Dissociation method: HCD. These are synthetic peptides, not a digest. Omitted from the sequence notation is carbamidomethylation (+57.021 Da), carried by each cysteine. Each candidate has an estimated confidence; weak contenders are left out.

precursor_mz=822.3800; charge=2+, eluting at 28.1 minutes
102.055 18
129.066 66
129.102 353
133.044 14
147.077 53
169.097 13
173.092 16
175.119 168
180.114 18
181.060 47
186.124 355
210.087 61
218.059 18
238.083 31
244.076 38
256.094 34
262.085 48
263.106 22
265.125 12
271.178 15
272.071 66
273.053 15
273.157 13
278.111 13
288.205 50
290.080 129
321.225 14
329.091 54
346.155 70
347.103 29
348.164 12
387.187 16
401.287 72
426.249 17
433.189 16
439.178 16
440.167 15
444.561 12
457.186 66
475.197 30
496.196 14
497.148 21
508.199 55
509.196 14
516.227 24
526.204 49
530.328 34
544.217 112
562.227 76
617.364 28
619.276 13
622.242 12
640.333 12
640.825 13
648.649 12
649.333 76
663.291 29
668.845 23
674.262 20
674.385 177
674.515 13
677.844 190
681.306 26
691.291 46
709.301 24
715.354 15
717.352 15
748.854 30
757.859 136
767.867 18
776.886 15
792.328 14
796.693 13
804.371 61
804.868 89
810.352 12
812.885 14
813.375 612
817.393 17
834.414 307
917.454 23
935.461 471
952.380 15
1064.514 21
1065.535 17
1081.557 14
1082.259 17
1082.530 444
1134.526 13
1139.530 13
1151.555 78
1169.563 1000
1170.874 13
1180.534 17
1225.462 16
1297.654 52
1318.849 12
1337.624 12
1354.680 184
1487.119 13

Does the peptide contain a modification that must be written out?
None to report.

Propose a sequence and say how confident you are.
ECGKSFTCGSELIR
Match confidence: 99%

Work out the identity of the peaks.
m/z 175.119: y(1)
m/z 288.205: y(2)
m/z 401.287: y(3)
m/z 530.328: y(4)
m/z 617.364: y(5)
m/z 674.385: y(6)
m/z 834.414: y(7)
m/z 935.461: y(8)
m/z 1082.530: y(9)
m/z 1169.563: y(10)
m/z 1297.654: y(11)
m/z 649.333: y(11)^2
m/z 1354.680: y(12)
m/z 677.844: y(12)^2
m/z 757.859: y(13)^2
m/z 290.080: b(2)
m/z 347.103: b(3)
m/z 475.197: b(4)
m/z 562.227: b(5)
m/z 709.301: b(6)
m/z 810.352: b(7)
m/z 622.242: b(11)^2
m/z 271.178: y(2)-17
m/z 817.393: y(7)-17
m/z 917.454: y(8)-18
m/z 1064.514: y(9)-18
m/z 1151.555: y(10)-18
m/z 640.333: y(11)-18^2
m/z 640.825: y(11)-17^2
m/z 668.845: y(12)-18^2
m/z 748.854: y(13)-18^2
m/z 272.071: b(2)-18
m/z 329.091: b(3)-18
m/z 457.186: b(4)-18
m/z 544.217: b(5)-18
m/z 691.291: b(6)-18
m/z 792.328: b(7)-18
m/z 1225.462: b(11)-18
m/z 102.055: a(1)
m/z 262.085: a(2)
m/z 681.306: a(6)
m/z 813.375: precursor-18^2
m/z 186.124: GK internal
m/z 218.059: CG internal
m/z 273.157: GKS internal
m/z 346.155: CGK internal
m/z 387.187: GSEL internal
m/z 433.189: CGKS internal
m/z 133.044: imm C(cam)

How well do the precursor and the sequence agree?
The computed m/z is 822.3794; the error is therefore +0.7 ppm.

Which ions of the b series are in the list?
b2, b3, b4, b5, b6, b7 and b11.